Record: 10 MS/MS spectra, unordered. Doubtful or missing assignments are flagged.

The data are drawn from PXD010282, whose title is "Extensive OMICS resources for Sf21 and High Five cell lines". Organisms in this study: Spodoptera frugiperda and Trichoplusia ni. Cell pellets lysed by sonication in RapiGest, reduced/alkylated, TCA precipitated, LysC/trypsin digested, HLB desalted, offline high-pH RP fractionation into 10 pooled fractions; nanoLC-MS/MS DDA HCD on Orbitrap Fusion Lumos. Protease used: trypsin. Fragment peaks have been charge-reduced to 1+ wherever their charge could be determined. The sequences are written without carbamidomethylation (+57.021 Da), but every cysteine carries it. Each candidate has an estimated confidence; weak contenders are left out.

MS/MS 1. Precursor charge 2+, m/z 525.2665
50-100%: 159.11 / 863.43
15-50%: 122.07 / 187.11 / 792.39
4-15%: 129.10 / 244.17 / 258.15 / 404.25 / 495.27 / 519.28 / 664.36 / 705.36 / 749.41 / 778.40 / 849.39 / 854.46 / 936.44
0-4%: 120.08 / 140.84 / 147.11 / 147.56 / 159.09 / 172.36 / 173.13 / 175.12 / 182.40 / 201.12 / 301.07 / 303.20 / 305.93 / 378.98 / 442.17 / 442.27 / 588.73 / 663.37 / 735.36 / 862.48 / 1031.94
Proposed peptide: SVASWDTGVK, 0.99
Neutral mass: 1048.518 Da
Labelled peaks: y8+ at 863.43, a2+ at 159.11, y7+ at 792.39, b2+ at 187.11, y6+ at 705.36, y5+ at 519.28, y4+ at 404.25, b3+ at 258.15, y1-H2O+ at 129.10, y1+ at 147.11, y3+ at 303.20, immonium W at 159.09

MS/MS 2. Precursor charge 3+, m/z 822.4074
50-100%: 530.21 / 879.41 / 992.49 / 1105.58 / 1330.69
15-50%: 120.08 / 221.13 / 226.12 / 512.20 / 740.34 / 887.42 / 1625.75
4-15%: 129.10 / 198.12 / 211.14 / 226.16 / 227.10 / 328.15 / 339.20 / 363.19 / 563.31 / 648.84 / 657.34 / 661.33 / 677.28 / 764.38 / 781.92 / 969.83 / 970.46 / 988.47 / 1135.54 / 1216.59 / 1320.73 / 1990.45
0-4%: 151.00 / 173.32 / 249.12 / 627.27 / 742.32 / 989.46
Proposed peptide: TFPETSDPLFPQLIDNSSLSEK, 0.90
Neutral mass: 2464.200 Da
Labelled peaks: y12+ at 1330.69, y9+ at 992.49, y10+ at 1105.58, int. PETSD at 530.21, y8+ at 879.41, int. PQ at 226.12, a2+ at 221.13, immonium F at 120.08, int. PQL at 339.20, int. PE at 227.10, y3+ at 363.19, b10+ at 1135.54, b9+ at 988.47, y7+ at 764.38, int. PQ-CO at 198.12, int. PL at 211.14, int. PET at 328.15, y11-NH3+ at 1216.59, y5+ at 563.31, y12-NH3++ at 657.34, y1-H2O+ at 129.10, b9-H2O+ at 970.46, b2+ at 249.12

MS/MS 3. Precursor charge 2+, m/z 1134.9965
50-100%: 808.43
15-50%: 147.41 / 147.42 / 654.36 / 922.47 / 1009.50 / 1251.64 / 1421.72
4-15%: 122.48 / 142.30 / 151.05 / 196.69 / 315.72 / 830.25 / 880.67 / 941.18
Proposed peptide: GADGDDSDDGIELSNPGPPPSTR, 0.90
Neutral mass: 2267.978 Da
Labelled peaks: y8+ at 808.43, y10+ at 1009.50, y12+ at 1251.64, y6+ at 654.36, y9+ at 922.47, y14+ at 1421.72, b9-H2O+ at 830.25

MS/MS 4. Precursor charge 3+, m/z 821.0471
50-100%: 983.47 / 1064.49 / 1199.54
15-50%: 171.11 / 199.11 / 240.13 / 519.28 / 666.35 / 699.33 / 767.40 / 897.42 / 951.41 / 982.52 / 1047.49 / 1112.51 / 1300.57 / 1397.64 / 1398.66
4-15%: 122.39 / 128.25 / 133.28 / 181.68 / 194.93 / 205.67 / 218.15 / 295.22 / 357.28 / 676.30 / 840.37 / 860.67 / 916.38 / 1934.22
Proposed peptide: EGSEKYEQLPTSESETFATEAK, 0.90
Neutral mass: 2460.119 Da
Labelled peaks: y9+ at 983.47, y11+ at 1199.54, b9+ at 1064.49, y7+ at 767.40, y13+ at 1397.64, y10+ at 1112.51, b8+ at 951.41, int. PT at 199.11, y12+ at 1300.57, y13++ at 699.33, int. PT-CO at 171.11, y6+ at 666.35, y5+ at 519.28, y2+ at 218.15, b6-H2O+ at 676.30

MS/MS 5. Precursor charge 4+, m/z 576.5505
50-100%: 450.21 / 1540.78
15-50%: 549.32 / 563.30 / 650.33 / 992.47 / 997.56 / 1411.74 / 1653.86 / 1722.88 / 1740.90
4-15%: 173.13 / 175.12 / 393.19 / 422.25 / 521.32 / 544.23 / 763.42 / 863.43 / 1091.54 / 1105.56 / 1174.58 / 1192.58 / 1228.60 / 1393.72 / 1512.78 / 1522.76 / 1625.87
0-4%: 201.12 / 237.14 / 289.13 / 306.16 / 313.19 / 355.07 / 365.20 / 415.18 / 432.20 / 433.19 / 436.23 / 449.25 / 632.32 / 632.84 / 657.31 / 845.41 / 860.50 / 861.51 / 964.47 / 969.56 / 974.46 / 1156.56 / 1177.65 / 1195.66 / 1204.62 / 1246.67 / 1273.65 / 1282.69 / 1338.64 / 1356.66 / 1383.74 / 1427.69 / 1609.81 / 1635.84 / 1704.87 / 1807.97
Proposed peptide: LAQHVPTLHPTSEELSIGSMR, 0.99
Neutral mass: 2302.173 Da
Labelled peaks: y4+ at 450.21, b14+ at 1540.78, y6+ at 650.33, y5+ at 563.30, b16-H2O+ at 1722.88, b5+ at 549.32, b13+ at 1411.74, b9+ at 997.56, b15+ at 1653.86, b16+ at 1740.90, a14+ at 1512.78, b13-H2O+ at 1393.72, int. LS-CO at 173.13, y3+ at 393.19, a5+ at 521.32, b14-H2O+ at 1522.76, a15+ at 1625.87, int. PTSEE at 544.23, y1+ at 175.12, y7+ at 763.42, b11+ at 1195.66, y6-H2O+ at 632.32, b8+ at 860.50, int. PTLH at 449.25, y4-NH3+ at 433.19, b12+ at 1282.69, a9+ at 969.56, int. PTSE at 415.18, int. LS at 201.12, a13+ at 1383.74, y4-H2O+ at 432.20, b15-H2O+ at 1635.84, y2-NH3+ at 289.13, int. HV at 237.14, b3+ at 313.19, b12-H2O++ at 632.84, y2+ at 306.16, int. AQHV at 436.23, b11-H2O+ at 1177.65, int. PTSEEL at 657.31

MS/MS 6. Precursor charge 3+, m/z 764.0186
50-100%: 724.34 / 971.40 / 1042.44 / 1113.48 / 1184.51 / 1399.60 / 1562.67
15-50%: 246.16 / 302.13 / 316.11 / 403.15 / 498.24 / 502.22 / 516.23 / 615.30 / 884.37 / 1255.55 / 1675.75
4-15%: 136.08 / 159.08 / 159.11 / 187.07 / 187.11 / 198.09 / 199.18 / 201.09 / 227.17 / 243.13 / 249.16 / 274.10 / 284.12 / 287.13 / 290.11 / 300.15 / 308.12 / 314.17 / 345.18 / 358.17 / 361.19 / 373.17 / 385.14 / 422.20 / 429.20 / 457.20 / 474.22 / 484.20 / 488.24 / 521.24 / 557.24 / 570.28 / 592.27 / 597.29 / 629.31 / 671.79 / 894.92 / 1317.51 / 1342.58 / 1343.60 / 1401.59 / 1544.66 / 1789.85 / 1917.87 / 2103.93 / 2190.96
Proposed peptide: VSDAEIIYGSAAAASCPEHDAR, 0.99
Neutral mass: 2289.034 Da
Labelled peaks: y15+ at 1562.67, y10+ at 1113.48, y9+ at 1042.44, y14+ at 1399.60, y8+ at 971.40, y11+ at 1184.51, y6+ at 724.34, y16+ at 1675.75, int. SDAE at 403.15, y7+ at 884.37, y2+ at 246.16, b5+ at 502.22, y12+ at 1255.55, b3+ at 302.13, b6+ at 615.30, int. DAE at 316.11, int. SDA at 274.10, int. DAEI at 429.20, b4+ at 373.17, b3-H2O+ at 284.12, y13+ at 1342.58, int. AE at 201.09, a2+ at 159.11, b2+ at 187.11, immonium Y at 136.08, a5+ at 474.22, int. AEI at 314.17, y13++ at 671.79, b5-H2O+ at 484.20, int. GSAA at 287.13, int. EI at 243.13, y17++ at 894.92, y21+ at 2190.96, y18+ at 1917.87, y15-H2O+ at 1544.66, int. DA at 187.07, int. II-CO at 199.18, y10++ at 557.24, b6-H2O+ at 597.29, int. SA at 159.08, y20+ at 2103.93, int. II at 227.17, int. YGS-H2O at 290.11, a4+ at 345.18, int. YGS at 308.12

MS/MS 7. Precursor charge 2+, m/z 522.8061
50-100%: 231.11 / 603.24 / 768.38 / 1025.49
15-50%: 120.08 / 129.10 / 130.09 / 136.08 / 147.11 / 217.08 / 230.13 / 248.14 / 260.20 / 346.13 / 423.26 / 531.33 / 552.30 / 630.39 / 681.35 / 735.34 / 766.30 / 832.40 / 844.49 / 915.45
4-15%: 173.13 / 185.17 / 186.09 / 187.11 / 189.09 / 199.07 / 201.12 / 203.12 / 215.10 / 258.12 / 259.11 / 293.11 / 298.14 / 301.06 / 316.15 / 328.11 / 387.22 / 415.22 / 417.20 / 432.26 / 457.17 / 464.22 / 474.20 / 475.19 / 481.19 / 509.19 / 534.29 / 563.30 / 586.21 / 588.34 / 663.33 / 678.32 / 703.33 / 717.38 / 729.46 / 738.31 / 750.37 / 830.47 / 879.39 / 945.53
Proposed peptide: VTDVVVGLSR, 0.90
Neutral mass: 1043.598 Da
Labelled peaks: y8+ at 844.49, y6+ at 630.39, y5+ at 531.33, y7+ at 729.46, y9+ at 945.53, b3+ at 316.15, y4+ at 432.26, b4+ at 415.22, a2+ at 173.13, b2+ at 201.12, b3-H2O+ at 298.14, a4+ at 387.22

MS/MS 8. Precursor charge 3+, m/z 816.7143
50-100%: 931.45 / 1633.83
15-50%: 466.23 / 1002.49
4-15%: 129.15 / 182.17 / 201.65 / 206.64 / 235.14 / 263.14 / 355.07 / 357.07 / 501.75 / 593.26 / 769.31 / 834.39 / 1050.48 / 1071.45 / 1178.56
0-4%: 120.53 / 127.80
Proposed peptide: VYPEGENNQSTNIAPQEQSNTK, 0.60
Neutral mass: 2447.121 Da
Labelled peaks: y8+ at 931.45, y8++ at 466.23, y9+ at 1002.49, a2+ at 235.14, y9++ at 501.75, b2+ at 263.14

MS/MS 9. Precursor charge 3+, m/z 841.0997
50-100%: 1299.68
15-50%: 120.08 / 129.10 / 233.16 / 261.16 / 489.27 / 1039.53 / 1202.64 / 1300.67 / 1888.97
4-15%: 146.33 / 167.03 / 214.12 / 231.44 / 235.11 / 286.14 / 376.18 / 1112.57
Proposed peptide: GDISFIFQGEKPPSESLTVLDNK, 0.90
Neutral mass: 2520.277 Da
Labelled peaks: y12+ at 1299.68, y2+ at 261.16, y1-H2O+ at 129.10, y17+ at 1888.97, y4+ at 489.27, immonium F at 120.08, y11+ at 1202.64, y3+ at 376.18, int. SF at 235.11, b3+ at 286.14

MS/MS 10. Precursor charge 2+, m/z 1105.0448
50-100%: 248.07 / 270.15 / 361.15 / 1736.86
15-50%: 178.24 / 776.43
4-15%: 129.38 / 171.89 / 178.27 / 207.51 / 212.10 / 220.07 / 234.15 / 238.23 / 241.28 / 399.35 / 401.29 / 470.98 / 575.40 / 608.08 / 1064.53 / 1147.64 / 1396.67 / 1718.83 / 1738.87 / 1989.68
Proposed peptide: SCLIPNQGYLSEAGASLVDSK, 0.90
Neutral mass: 2208.075 Da
Labelled peaks: b3+ at 361.15, b2+ at 248.07, y17-NH3+ at 1718.83, y2+ at 234.15, a2+ at 220.07